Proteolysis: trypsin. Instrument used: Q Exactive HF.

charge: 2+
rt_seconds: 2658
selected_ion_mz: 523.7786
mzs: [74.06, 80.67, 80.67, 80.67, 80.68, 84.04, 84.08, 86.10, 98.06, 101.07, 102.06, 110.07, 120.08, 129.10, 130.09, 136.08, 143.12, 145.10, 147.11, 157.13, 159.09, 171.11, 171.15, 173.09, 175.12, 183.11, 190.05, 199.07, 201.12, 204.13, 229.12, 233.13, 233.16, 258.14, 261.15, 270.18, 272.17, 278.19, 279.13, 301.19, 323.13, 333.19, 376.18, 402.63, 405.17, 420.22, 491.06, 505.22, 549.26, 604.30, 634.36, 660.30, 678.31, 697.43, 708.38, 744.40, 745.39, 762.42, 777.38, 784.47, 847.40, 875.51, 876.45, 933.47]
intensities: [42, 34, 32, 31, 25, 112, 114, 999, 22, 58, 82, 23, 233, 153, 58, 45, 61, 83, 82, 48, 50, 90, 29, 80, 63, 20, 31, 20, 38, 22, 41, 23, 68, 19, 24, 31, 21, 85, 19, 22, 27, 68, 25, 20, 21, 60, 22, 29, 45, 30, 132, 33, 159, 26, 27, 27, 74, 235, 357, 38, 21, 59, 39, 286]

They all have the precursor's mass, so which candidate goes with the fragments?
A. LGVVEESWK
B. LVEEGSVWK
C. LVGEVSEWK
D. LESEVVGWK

LGVVEESWK, option A. The b and y ion matches total 10 for A, 3 for B, 6 for C and 3 for D.

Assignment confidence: secure, 99%
Assigned peaks: imm E-H2O (84.04) | imm K-NH3 (84.08) | imm L/I (86.10) | imm E (102.06) | y1-H2O (129.10) | y1-NH3 (130.09) | a2 (143.12) | y1 (147.11) | imm W (159.09) | b2 (171.11) | internal-VE-CO (201.12) | internal-VE (229.12) | b3 (270.18) | y2 (333.19) | y3 (420.22) | y4 (549.26) | y5-H2O (660.30) | y5 (678.31) | y6 (777.38) | y7 (876.45) | y8 (933.47)